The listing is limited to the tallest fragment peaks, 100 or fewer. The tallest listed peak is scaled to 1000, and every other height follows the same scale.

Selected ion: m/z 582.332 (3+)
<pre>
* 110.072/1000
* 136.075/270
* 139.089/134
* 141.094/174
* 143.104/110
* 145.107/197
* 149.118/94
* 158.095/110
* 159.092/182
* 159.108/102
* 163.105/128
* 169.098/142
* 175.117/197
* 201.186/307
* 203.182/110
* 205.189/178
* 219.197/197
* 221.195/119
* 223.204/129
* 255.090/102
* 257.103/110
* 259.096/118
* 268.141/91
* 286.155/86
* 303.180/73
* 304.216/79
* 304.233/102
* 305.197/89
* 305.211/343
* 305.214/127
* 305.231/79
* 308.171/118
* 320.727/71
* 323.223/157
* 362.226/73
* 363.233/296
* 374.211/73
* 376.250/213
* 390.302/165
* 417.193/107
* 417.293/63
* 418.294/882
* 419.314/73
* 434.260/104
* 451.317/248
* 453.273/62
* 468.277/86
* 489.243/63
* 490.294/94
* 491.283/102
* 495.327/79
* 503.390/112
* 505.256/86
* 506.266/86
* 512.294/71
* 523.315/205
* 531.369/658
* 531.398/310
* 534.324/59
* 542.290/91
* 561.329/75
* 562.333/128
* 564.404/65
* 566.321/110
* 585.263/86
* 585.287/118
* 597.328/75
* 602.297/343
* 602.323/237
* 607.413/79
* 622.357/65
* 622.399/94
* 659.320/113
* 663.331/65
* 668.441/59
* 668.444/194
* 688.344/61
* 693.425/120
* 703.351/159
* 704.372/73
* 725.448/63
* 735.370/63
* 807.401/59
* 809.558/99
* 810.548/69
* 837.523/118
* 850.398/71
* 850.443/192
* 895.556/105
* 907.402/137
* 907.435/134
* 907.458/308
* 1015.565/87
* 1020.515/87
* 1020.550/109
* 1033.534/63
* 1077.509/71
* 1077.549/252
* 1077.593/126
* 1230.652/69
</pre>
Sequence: [iTRAQ8plex]-ILHGLGFTPAMQR [almost certain, 99%]
Molecular formula: C72[13C]7H129N22[15N]O19S; Monoisotopic mass: 1743.9761 Da; Intensity explained: 38%; Backbone bonds with an ion: 11 of 12; Taxon: Felis catus
What each peak is: 175.117 -> y1, 303.180 -> y2, 505.256 -> y4, 602.297 -> y5, 703.351 -> y6, 907.435 -> y8, 1020.515 -> y9, 1077.549 -> y10, 418.294 -> b1, 531.369 -> b2, 668.441 -> b3, 725.448 -> b4, 363.233 -> b4++, 895.556 -> b6, 158.095 -> y1-NH3, 286.155 -> y2-NH3, 417.193 -> y3-NH3, 585.287 -> y5-NH3, 390.302 -> a1, 503.390 -> a2, 308.171 -> int LHG, 110.072 -> H immonium, 305.211 -> whole tag

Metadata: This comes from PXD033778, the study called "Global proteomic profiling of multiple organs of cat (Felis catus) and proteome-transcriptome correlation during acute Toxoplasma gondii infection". Organism(s): Felis catus. Sample conditions: time: 7 days post-infection. Digestion enzyme: trypsin. Run on TripleTOF 5600.